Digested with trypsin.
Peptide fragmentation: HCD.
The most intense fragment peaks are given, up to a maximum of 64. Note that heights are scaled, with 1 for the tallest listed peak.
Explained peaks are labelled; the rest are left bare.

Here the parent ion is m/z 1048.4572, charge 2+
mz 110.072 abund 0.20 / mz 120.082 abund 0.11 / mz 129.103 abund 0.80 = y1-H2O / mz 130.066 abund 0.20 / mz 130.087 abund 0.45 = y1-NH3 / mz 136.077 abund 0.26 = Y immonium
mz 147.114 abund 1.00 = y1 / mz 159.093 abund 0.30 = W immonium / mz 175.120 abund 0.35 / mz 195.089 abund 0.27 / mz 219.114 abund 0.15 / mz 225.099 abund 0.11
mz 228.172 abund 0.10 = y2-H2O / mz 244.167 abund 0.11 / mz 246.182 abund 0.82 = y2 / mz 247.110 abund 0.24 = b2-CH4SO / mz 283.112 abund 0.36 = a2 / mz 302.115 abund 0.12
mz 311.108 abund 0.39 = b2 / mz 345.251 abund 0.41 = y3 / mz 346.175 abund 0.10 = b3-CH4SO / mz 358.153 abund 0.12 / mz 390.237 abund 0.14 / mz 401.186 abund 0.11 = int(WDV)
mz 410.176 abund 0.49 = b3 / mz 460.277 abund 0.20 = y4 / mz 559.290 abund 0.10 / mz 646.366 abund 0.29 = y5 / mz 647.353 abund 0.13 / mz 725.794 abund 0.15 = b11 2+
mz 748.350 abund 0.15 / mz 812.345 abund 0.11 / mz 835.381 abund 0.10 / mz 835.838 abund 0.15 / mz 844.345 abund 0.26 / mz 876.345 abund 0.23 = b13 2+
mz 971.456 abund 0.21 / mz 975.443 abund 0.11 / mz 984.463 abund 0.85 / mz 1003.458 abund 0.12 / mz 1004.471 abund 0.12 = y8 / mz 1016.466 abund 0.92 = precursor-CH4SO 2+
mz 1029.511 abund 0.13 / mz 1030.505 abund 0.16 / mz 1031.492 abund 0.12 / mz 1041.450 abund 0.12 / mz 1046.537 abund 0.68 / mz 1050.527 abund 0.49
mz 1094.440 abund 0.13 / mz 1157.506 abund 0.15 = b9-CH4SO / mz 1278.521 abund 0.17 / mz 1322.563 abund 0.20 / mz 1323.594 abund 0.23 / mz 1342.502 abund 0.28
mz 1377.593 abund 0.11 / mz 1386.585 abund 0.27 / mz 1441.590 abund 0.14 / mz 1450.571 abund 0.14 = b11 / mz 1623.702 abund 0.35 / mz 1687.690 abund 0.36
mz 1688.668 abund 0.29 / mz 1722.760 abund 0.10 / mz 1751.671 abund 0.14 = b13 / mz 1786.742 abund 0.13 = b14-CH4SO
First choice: M[+15.9949]YVTM[+15.9949]DRYENDWDVVK (confidence 99%)
Precursor error: -1.4 ppm
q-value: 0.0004
Precursor neutral mass: 2094.900 Da